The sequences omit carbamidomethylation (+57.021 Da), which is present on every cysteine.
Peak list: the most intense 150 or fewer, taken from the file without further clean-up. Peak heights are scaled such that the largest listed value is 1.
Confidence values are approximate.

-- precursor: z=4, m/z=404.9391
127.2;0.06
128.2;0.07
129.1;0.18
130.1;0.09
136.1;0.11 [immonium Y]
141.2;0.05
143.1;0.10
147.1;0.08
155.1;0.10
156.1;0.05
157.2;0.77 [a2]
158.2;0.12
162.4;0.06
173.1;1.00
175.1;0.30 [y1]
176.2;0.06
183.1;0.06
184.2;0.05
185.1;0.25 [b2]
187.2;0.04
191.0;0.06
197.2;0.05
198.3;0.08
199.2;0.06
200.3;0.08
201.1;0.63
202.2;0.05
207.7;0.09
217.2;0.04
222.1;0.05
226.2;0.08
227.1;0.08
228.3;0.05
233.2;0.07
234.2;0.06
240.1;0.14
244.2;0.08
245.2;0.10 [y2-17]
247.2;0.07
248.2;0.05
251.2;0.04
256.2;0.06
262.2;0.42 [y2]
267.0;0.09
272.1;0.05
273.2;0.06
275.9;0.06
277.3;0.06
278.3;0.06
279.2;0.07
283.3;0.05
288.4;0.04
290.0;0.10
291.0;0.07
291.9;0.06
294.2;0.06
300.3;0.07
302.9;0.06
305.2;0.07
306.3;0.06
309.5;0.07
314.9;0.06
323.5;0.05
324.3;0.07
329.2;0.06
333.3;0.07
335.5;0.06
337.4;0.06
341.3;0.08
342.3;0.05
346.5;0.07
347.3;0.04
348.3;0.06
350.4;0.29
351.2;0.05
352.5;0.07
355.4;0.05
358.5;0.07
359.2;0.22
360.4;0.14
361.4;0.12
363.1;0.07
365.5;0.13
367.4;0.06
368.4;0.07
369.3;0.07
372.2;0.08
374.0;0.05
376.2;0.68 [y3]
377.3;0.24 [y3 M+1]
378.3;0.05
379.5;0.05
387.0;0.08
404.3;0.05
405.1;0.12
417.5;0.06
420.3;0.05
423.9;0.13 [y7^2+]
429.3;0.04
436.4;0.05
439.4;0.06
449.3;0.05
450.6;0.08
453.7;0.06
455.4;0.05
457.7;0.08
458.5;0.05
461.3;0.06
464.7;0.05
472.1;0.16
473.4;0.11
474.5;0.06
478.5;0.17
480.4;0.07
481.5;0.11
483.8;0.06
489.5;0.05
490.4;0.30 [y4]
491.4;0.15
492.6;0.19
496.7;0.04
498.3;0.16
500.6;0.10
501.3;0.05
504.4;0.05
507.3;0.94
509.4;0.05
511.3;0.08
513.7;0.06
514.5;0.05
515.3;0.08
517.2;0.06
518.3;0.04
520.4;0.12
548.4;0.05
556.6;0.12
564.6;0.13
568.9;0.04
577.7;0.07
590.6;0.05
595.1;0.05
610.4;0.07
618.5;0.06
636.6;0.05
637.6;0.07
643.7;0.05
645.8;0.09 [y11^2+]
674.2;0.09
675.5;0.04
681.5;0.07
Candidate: ALAAAGYDVEKNNSR + a calcium ion in place of two protons (+37.947 Da) (site open) [90%]
Measured neutral mass: 1615.727 Da

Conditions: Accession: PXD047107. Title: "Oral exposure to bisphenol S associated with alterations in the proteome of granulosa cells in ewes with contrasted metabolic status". Organism: Ovis aries. Experimental condition: strain: Ile-de-France; material: granulosa cells from preovulatory follicles; fraction: gel band 3. The protease here was trypsin. The mass spectrometer used for acquisition was LTQ Orbitrap Velos. MS2 resolution: low (0.5 m/z tolerance).